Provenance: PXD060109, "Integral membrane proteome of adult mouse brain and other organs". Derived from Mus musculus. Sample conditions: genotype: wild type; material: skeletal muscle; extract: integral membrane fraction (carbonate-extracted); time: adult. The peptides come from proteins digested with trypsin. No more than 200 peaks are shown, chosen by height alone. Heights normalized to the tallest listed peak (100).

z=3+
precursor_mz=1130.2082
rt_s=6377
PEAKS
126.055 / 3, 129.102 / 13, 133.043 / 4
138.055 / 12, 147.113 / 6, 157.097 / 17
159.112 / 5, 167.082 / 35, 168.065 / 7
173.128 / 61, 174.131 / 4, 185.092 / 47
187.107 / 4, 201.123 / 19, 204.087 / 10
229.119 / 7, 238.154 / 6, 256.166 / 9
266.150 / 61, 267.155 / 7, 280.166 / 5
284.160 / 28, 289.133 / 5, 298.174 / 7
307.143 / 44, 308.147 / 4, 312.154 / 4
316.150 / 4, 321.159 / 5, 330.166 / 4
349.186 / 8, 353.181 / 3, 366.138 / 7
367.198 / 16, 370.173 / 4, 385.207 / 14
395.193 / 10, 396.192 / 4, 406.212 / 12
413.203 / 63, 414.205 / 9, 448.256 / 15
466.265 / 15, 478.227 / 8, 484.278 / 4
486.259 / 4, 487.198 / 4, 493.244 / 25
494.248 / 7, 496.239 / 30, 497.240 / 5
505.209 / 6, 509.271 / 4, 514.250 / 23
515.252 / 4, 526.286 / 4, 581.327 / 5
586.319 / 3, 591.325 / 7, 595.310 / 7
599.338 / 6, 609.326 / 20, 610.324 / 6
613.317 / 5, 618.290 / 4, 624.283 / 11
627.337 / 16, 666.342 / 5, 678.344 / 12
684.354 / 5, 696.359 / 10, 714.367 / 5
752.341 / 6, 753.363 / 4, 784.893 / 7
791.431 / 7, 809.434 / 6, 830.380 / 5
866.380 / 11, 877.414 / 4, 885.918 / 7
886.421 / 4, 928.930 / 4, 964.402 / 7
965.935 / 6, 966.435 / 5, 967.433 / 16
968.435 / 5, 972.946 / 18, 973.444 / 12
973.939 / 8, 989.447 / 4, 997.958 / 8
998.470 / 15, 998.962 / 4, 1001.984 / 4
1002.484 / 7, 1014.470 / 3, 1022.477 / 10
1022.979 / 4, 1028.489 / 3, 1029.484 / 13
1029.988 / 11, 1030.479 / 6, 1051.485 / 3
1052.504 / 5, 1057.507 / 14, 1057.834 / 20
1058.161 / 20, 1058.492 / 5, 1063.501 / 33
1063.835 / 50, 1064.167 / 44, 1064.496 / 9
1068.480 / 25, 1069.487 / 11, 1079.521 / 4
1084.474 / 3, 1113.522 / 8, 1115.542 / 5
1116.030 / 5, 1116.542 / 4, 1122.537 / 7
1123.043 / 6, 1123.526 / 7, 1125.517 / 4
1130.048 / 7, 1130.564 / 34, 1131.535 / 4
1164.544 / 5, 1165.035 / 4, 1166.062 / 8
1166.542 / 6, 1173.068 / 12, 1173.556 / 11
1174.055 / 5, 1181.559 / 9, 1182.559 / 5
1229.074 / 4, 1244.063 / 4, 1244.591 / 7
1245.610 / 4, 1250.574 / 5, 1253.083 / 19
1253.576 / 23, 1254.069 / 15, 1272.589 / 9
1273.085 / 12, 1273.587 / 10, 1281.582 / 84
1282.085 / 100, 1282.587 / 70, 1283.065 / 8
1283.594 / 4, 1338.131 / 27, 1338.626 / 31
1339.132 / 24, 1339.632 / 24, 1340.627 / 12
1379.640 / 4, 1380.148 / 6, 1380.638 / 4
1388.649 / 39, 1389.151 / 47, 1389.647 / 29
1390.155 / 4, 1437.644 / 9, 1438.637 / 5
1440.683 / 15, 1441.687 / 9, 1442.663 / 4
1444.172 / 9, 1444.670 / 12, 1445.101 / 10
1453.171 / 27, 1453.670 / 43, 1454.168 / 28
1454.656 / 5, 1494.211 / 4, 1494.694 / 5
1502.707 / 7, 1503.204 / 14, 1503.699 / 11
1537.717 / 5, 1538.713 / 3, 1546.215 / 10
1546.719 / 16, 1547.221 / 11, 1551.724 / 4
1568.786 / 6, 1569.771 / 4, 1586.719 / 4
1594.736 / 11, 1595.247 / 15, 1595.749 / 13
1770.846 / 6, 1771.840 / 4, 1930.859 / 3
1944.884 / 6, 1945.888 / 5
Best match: SLPSVETLGC(+57.02)TSVIC(+71.04)SDKTGTLTTNQMSVC(+57.02)K (0.90)
Modified residues: carbamidomethylation on C10, propionamide on C15 and carbamidomethylation on C30 | Calculated monoisotopic mass: 3387.6030 Da | Precursor error: -0.1 ppm | Bonds covered: 25 of 30 | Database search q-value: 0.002 | Protein match: Sarcoplasmic/endoplasmic reticulum calcium ATPase 1 (Atp2a1, Q8R429) | Organism: Mus musculus | Measured neutral mass: 3387.603 Da | Order not shown by the fragments: S1-L2, S12-V13, S16-D17, T19-T21
Labelled peaks:
129.10	y1-H2O+
133.04	immonium C(cam)
147.11	y1+
157.10	PS-CO internal
159.11	SV-CO internal
167.08	PS-H2O internal
173.13	a2+
174.13	a2+ isotope
185.09	PS internal
187.11	SV internal
201.12	b2+
229.12	VE internal
266.15	PSV-H2O internal
267.16	PSV-H2O internal isotope
280.17	b3-H2O+
284.16	PSV internal
289.13	y2-H2O+
298.17	b3+
307.14	y2+
308.15	y2+ isotope
312.15	VET-H2O internal
316.15	SVE internal
330.17	VET internal
367.20	b4-H2O+
385.21	b4+
406.21	y3+
413.20	PSVE internal
414.21	PSVE internal isotope
466.27	b5-H2O+
484.28	b5+
493.24	y4+
494.25	y4+ isotope
505.21	C(+71.04)SDK internal
514.25	PSVET internal
515.25	PSVET internal isotope
595.31	b6-H2O+
613.32	b6+
624.28	y5+
627.34	PSVETL internal
696.36	b7-H2O+
714.37	b7+
752.34	y6+
784.89	y14++
809.43	b8-H2O+
866.38	y7+
877.41	y16-NH3++
885.92	y16++
886.42	y16++ isotope
967.43	y8+
968.44	y8+ isotope
972.95	y17++
973.44	y17++ isotope
973.94	y17++ 2nd isotope
1029.48	y18++
1029.99	y18++ isotope
1063.50	y29+++
1063.84	y29+++ isotope
1064.17	y29+++ 2nd isotope
1064.50	y29+++ 3rd isotope
1068.48	y9+
1069.49	y9+ isotope
1113.52	y20-H2O++
1122.54	y20++
1123.04	y20++ isotope
1164.54	y10-NH3+
1173.07	y21++
1181.56	y10+
1182.56	y10+ isotope
1244.06	y22-H2O++
1253.08	y22++
1253.58	y22++ isotope
1254.07	y22++ 2nd isotope
1272.59	y23-H2O++
1273.09	y23-H2O++ isotope
1273.59	y23-H2O++ 2nd isotope
1281.58	y23++
1282.09	y23++ isotope
1282.59	y23++ 2nd isotope
1338.13	y24++
1338.63	y24++ isotope
1339.13	y24++ 2nd isotope
1339.63	y24++ 3rd isotope
1379.64	y25-H2O++
1380.15	y25-H2O++ isotope
1388.65	y25++
1389.15	y25++ isotope
1389.65	y25++ 2nd isotope
1390.16	y25++ 3rd isotope
1440.68	y13+
1441.69	y13+ isotope
1444.17	y26-H2O++
1444.67	y26-H2O++ isotope
1453.17	y26++
1453.67	y26++ isotope
1454.17	y26++ 2nd isotope
1494.21	y27-NH3++
1502.71	y27++
1503.20	y27++ isotope
1503.70	y27++ 2nd isotope
1537.72	y28-NH3++
1546.22	y28++
1546.72	y28++ isotope
1547.22	y28++ 2nd isotope
1568.79	y14+
1594.74	y29++
1595.25	y29++ isotope
1595.75	y29++ 2nd isotope
1770.85	y16+
1771.84	y16+ isotope
1944.88	y17+
1945.89	y17+ isotope